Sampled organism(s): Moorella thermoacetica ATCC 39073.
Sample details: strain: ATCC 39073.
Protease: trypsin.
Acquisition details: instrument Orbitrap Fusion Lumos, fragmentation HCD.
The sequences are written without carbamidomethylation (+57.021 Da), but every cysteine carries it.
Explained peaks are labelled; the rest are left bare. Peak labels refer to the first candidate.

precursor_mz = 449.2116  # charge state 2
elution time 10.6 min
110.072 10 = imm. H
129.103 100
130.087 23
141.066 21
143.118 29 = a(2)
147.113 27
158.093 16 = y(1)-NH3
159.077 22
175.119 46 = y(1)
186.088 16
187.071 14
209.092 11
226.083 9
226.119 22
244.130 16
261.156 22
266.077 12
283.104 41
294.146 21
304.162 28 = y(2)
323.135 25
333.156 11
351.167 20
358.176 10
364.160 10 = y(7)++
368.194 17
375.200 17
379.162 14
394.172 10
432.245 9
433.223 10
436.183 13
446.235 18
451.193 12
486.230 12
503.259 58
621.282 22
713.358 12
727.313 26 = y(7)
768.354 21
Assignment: GLGGGHDER, probability 60%
Measured neutral mass: 896.409 Da